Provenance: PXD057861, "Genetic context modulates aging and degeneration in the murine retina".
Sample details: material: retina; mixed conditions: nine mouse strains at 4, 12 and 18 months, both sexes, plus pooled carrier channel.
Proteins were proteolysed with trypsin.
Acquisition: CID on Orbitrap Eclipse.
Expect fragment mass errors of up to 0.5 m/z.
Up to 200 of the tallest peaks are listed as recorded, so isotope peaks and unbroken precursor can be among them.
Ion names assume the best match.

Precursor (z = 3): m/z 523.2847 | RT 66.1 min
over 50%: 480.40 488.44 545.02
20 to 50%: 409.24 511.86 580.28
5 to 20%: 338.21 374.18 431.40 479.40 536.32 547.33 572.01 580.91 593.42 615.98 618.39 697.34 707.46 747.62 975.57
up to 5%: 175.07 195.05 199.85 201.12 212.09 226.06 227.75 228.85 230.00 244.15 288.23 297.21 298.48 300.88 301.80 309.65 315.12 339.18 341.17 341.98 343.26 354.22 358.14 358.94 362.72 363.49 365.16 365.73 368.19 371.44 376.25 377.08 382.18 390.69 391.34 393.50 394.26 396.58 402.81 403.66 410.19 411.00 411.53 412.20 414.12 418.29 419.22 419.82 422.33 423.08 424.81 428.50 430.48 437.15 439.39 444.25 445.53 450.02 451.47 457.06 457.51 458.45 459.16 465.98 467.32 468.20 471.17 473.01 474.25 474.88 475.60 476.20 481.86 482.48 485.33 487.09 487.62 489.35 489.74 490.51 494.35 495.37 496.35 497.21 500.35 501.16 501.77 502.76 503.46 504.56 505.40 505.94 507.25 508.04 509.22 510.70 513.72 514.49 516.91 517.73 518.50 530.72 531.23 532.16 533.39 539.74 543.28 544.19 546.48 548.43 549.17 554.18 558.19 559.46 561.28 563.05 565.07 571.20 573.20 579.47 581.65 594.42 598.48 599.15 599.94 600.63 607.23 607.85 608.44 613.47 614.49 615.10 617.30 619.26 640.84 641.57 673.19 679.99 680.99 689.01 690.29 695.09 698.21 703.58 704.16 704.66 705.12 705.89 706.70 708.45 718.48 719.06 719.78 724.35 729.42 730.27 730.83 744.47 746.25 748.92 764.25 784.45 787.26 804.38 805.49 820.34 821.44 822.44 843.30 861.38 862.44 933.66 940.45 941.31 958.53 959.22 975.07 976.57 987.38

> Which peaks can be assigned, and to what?
- y(1) +R, 175.07
- y(2) +Y, 338.21
- y(3) +A, 409.24
- y(4) +A, 480.40
- y(5) +L, 593.42
- y(5)^2, 297.21
- y(6) +N, 707.46
- y(7) +N, 821.44
- b(1) +(+304.21)-L, 418.29
- b(2) +E, 547.33
- b(3) +A, 618.39
- b(4) +E, 747.62
- b(4)^2, 374.18
- b(5) +N, 861.38
- b(5)^2, 431.40
- b(6) +N, 975.57
- b(6)^2, 488.44
- b(7)^2 +L, 545.02
- b(8)^2 +A, 580.28
- b(9)^2 +A, 615.98
- b(10)^2 +Y, 697.34
- b(6)-17, 958.53
- b(6)-18^2, 479.40
- y(3) iso1, 410.19
- b(1) iso1, 419.22
- b(2) iso1, 548.43
- y(5) iso1, 594.42
- b(3) iso1, 619.26
- y(6) iso1, 708.45
- y(7) iso1, 822.44
- b(5) iso1, 862.44
- b(6) iso1, 976.57

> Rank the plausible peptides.
#1 (+304.21)-LEAENNLAAYR [99%]

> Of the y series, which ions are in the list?
y1, y2, y3, y4, y5, y6 and y7.

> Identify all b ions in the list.
b1, b2, b3, b4, b5, b6, b7, b8, b9 and b10.

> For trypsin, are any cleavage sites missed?
Missed sites: 0.

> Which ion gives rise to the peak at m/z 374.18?
The m/z 374.18 peak is b(4)^2, meaning the first 4 residues (LEAE), charge 2+.